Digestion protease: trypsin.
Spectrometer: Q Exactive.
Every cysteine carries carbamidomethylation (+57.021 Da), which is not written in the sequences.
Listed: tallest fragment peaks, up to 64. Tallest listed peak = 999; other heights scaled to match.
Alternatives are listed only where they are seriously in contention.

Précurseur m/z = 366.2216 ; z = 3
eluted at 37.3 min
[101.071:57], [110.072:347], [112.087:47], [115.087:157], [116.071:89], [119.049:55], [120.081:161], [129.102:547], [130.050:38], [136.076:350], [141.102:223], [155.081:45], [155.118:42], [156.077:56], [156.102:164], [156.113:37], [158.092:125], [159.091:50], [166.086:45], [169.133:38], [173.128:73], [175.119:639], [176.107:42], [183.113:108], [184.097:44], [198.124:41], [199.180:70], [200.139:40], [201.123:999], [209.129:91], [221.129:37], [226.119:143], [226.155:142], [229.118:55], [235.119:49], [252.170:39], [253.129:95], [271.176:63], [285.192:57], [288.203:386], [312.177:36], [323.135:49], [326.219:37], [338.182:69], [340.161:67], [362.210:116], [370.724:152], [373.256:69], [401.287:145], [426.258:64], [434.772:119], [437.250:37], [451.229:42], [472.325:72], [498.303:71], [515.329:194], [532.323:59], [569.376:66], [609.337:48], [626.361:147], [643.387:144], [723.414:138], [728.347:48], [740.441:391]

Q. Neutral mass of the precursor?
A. Result 1095.643 Da; calc: (m/z − 1.00728) × 3.

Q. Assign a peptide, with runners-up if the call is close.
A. DIKPQNLIR (prob. 0.99)

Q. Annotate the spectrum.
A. y1+ 175.119 | y2+ 288.203 | y3+ 401.287 | y4+ 515.329 | y5+ 643.387 | y6+ 740.441 | y6++ 370.724 | y7++ 434.772 | b2+ 229.118 | y1-NH3+ 158.092 | y2-NH3+ 271.176 | y4-NH3+ 498.303 | y5-NH3+ 626.361 | y6-NH3+ 723.414 | y6-NH3++ 362.210 | y7-NH3++ 426.258 | a2+ 201.123 | int(PQ-CO) 198.124 | int(PQ) 226.119 | int(KP) 226.155 | int(PQN) 340.161 | immonium Q 101.071 | immonium R-NH3 112.087

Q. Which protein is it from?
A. non-specific serine/threonine protein kinase (Synpcc7942_0780, Q31Q57), residues 143 to 151 (other genes whose proteins hold it: 1).

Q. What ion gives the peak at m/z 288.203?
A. At m/z 288.203 the ion is y2+, which denotes the last 2 residues (IR), charge 1+.

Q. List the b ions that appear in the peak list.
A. b2.

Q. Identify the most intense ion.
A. m/z 201.123 = a2+; the first 2 residues (DI), charge 1+, minus CO.